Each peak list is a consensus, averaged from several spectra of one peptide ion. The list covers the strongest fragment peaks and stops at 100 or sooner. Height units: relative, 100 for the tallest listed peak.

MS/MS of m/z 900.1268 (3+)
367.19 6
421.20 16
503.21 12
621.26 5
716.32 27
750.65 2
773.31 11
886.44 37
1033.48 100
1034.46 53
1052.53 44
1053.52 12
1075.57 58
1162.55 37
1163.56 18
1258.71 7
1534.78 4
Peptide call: RAEPFDGIFPQM[Oxidation]ELPVAVSSQVHK (probable)
Elemental formula: C121H188N32O36S | Matched intensity: 62%
Interpreted peaks: {"b6": 716.32, "b7 +G": 773.31, "b8 +I": 886.44, "b9 +F": 1033.48, "b11 +PQ": 1258.71, "b13 +M[Oxidation]E": 1534.78, "y21-H2O(2+)": 1162.55, "b9 iso1": 1034.46}

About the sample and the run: Organism: Zea mays. Fragmentation: HCD. The fragment scans are low resolution (about ±0.5 m/z).